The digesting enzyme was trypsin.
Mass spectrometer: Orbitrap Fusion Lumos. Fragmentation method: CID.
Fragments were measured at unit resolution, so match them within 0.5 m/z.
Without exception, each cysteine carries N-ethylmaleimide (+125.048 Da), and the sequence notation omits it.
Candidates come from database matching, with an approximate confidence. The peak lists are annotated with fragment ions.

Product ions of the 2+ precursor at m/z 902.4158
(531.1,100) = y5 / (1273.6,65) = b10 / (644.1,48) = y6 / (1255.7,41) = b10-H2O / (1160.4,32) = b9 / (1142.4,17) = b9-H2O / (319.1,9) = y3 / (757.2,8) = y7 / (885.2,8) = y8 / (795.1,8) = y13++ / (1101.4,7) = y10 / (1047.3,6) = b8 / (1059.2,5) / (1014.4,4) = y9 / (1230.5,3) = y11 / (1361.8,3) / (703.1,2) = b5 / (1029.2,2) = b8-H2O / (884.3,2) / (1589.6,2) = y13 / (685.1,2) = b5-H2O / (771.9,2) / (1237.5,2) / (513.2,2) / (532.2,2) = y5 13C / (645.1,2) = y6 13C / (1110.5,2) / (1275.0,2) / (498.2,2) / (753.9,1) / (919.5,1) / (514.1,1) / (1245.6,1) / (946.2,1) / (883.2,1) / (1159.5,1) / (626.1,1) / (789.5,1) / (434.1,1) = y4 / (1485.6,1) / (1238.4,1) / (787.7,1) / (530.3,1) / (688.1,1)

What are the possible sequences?
TLCMESEQILPDGSR - very strong, 99%

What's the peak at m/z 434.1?
It is y4 at m/z 434.1: the last 4 residues (DGSR), charge 1+.

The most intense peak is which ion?
At m/z 531.1 the ion is y5, which denotes the last 5 residues (PDGSR), charge 1+.

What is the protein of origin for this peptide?
Sucrase-isomaltase, intestinal (Mgam, A0A571BF69), residues 3224 to 3238; number of other genes with the same peptide: 1.

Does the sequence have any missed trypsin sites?
The peptide contains none.